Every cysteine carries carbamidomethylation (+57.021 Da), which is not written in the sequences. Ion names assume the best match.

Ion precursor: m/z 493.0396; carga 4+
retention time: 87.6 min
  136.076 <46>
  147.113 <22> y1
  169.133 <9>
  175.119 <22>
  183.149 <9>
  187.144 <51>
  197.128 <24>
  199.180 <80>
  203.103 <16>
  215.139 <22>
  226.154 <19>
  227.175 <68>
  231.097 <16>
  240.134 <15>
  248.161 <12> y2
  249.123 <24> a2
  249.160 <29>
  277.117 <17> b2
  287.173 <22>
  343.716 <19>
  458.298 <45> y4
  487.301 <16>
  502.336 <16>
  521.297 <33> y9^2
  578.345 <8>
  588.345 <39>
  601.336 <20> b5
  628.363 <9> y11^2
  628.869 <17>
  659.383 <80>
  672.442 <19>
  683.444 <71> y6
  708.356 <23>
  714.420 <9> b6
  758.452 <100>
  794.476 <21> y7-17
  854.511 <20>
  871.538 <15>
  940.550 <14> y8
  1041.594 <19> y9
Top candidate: FEKPVLTLTEQPKPLTK
How sure: firm, 99%
Molecular formula: C92H153N21O26
Monoisotopic mass: 1968.1296 Da
Mass error: -0.1 ppm
Explained intensity: 28%
Bonds covered: 9 of 16
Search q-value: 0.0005
Source protein: GATOR2 complex protein MIOS (Mios, Q8VE19)
Protein positions: 256-272
Taxon: Mus musculus
Stretches of unproven order: F1-E2, K3-V5, T7-L8, E10-Q11, P12-K13, P14-L15

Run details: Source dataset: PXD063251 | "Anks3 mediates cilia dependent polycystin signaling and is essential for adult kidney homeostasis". The origin of the sample is Mus musculus. Recorded for this sample: strain: Pkd1 flox/flox; Pax8rtTA; TetOCre; material: primary kidney cell culture; extract: anti-Anks3 immunoprecipitate, 75 kDa gel band. The proteins underwent trypsin digestion. Instrument = Q Exactive Plus.